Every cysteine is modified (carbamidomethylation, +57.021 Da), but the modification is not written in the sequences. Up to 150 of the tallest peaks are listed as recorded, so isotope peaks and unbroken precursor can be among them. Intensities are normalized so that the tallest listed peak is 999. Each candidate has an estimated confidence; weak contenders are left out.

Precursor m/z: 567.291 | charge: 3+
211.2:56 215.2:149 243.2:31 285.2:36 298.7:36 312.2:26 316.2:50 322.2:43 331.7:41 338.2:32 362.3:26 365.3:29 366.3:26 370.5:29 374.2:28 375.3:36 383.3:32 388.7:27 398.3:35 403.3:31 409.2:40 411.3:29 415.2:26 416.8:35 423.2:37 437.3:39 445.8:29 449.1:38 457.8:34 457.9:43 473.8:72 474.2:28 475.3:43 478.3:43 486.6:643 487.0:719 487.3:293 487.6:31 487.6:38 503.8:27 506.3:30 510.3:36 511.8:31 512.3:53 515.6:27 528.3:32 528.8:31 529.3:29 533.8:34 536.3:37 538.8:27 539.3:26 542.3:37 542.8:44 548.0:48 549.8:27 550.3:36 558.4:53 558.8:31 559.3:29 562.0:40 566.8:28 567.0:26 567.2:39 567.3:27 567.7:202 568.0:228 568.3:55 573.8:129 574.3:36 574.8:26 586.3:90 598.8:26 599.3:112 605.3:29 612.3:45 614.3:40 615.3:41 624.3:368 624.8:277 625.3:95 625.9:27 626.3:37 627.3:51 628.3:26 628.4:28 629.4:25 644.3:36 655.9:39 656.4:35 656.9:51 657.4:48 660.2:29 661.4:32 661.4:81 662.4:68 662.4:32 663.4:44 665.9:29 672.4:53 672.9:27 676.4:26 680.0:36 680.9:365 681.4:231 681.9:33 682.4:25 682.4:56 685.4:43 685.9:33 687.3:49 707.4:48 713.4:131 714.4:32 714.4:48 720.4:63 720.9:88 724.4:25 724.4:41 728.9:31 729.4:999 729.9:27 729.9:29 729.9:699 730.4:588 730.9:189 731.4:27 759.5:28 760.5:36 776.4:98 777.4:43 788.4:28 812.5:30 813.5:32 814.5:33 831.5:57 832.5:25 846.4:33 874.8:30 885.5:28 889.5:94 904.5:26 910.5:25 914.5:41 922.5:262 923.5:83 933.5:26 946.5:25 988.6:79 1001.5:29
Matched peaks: y(3) +IDK at 375.3, y(6) +RNW at 831.5, y(7) +D at 946.5, y(9)++ +AE at 573.8, y(10)++ +T at 624.3, y(11)++ +L at 680.9, y(12)++ +P at 729.4, y(12)+++ at 487.0, b(2) +EI at 243.2, a(2) at 215.2, y(6) iso1 at 832.5
Best hit: EIPLTAEDRNWIDK
Estimated probability: 0.99
Other possibilities: none in contention
Mods: none
Calculated monoisotopic mass: 1698.8577 Da
Bonds covered: 7 of 13
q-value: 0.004
Organism: Saccharomyces cerevisiae
Observed mass: 1698.851 Da
Stretches of unproven order: E1-I2, A6-E7, R9-W11, I12-K14

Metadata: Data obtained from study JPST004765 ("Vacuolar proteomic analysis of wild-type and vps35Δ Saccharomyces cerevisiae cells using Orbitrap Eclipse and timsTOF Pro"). Taxon: Saccharomyces cerevisiae. Sample conditions: strain: BY4741; material: isolated vacuoles; genotype: wild type; time: stationary phase. enzyme=trypsin. The fragment scans are low resolution (about ±0.5 m/z).